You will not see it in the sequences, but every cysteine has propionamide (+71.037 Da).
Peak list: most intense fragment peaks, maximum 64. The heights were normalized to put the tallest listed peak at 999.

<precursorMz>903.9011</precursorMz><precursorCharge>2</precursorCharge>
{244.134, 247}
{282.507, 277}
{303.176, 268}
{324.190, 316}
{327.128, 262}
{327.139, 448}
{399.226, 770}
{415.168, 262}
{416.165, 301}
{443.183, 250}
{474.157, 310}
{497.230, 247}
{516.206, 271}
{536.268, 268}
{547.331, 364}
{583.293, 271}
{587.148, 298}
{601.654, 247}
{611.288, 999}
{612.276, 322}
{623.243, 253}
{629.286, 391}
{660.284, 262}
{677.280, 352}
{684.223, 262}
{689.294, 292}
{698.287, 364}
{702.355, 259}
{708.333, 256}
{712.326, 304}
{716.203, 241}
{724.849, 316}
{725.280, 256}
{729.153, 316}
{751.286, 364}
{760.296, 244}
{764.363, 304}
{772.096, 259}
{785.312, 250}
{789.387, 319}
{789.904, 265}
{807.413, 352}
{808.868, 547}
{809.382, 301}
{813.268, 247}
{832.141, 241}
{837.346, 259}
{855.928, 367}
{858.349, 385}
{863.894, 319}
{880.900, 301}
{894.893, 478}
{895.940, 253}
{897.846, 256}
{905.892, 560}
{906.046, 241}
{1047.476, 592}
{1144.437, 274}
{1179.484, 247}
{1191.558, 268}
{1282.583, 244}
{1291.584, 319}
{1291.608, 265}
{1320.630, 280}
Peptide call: GDQNTLMEESAEQAQR, moderate
Neutral mass: 1805.788 Da
Annotation:
303.176: y2
702.355: y6
789.387: y7
1047.476: y9
1291.584: y11
516.206: b5
629.286: b6
808.868: y14-18^2+
611.288: b6-18
894.893: precursor-18^2+

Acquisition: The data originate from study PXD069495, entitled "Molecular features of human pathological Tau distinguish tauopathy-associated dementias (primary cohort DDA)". The sample was prepared from Homo sapiens. The sample: material: cerebral cortex; clinical group: chronic traumatic encephalopathy; extract: sarkosyl-insoluble fraction. Digestion of the proteins employed trypsin. The mass spectrometer was timsTOF Pro.